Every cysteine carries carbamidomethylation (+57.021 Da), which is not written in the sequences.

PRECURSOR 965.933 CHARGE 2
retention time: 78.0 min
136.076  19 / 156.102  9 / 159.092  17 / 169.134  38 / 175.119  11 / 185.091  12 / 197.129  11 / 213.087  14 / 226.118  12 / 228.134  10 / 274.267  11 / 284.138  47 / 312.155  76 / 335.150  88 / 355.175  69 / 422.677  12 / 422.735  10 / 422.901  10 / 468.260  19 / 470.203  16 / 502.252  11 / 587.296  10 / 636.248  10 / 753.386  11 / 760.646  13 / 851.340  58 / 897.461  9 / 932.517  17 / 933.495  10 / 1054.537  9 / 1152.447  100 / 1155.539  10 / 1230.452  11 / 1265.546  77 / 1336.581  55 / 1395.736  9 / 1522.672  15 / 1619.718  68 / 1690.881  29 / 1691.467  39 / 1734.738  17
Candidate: PVDPWALWDTNWDCR
Confidence: almost certain
Could also be: none found
Chemical formula: C88H119N23O25S | Matched intensity: 74% | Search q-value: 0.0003 | Protein match: Serine/threonine-protein phosphatase Pgam5, mitochondrial (Pgam5, O46084) | Protein positions: 40-54 | Organism: Drosophila melanogaster | Precursor neutral mass: 1929.851 Da | Order not fixed by the main ion series: P1-V2, W8-D9, T10-N11, W12-D13
Labelled peaks: 175.119 [y1] | 335.150 [y2] | 636.248 [y4] | 851.340 [y6] | 1152.447 [y8] | 1265.546 [y9] | 1336.581 [y10] | 1522.672 [y11] | 1619.718 [y12] | 1734.738 [y13] | 197.129 [b2] | 312.155 [b3] | 169.134 [a2] | 185.091 [internal DP-CO] | 213.087 [internal DP] | 284.138 [internal PW] | 355.175 [internal PWA] | 468.260 [internal PWAL] | 470.203 [internal DPWA] | 159.092 [immonium W]

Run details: In terms of species, the sample is from Drosophila melanogaster. The sample: material: flight muscle. The digestion used trypsin. Fragmentation: HCD; instrument: Q Exactive HF.